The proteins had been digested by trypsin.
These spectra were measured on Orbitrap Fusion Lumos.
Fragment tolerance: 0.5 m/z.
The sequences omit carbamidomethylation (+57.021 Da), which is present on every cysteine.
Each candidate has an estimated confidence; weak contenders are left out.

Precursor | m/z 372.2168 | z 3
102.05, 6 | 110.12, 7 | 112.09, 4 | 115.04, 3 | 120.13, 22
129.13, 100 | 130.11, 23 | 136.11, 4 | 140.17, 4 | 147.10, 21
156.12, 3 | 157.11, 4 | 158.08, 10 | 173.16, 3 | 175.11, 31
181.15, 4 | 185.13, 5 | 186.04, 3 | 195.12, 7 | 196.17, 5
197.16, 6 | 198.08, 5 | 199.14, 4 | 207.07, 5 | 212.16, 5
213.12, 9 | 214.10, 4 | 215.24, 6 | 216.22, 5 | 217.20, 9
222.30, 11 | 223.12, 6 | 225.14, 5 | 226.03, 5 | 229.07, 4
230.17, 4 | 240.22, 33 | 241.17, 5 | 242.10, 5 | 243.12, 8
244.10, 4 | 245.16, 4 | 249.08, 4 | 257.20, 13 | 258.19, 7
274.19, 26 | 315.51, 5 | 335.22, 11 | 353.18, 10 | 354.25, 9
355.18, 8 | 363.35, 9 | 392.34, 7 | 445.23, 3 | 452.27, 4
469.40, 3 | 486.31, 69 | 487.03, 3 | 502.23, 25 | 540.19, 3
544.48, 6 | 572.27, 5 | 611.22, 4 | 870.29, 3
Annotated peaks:
147.10	y1
502.23	y4
129.13	y1-H2O
240.22	b2-H2O
353.18	b3-H2O
102.05	a1
Likeliest peptide: EQIIELELK
Conf.: 95%
PTMs: none
Share of listed intensity explained: 30%
Bond coverage: 2 of 8
Residues whose order the peaks leave open: E1-E5, L6-L8